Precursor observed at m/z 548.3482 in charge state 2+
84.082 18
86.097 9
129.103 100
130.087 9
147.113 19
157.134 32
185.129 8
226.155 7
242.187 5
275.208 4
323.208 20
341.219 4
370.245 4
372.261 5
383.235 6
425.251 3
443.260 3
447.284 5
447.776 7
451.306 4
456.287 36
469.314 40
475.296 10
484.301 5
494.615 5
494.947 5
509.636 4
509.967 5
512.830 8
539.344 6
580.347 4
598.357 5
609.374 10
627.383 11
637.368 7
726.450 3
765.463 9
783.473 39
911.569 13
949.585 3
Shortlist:
* ALKGKEPPKK (confidence 99%)
Modifications: none | Monoisotopic mass: 1094.6812 Da | Mass error: +0.6 ppm | Matched intensity: 93% | Bonds covered: 9 of 9 | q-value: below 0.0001 | Protein's organism: Homo sapiens
Labelled peaks:
imm(K-NH3): 84.08
imm(L/I): 86.10
y1-H2O: 129.10
y1-NH3: 130.09
y1: 147.11
a2: 157.13
b2: 185.13
int. PK: 226.16
int. LK: 242.19
y2: 275.21
int. PPK: 323.21
b4: 370.25
y3: 372.26
y7-H2O++: 383.24
int. KGKE: 443.26
y8-H2O++: 447.28
y8-NH3++: 447.78
y4-H2O: 451.31
y8++: 456.29
y4: 469.31
b9++: 475.30
y9++: 512.83
prec-H2O++: 539.34
y5-H2O: 580.35
y5: 598.36
b6-H2O: 609.37
b6: 627.38
y6: 726.45
y7-H2O: 765.46
y7: 783.47
y8: 911.57
b9: 949.59

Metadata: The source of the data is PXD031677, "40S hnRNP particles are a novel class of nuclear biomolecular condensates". Taxon: Homo sapiens. The proteins were cleaved with trypsin.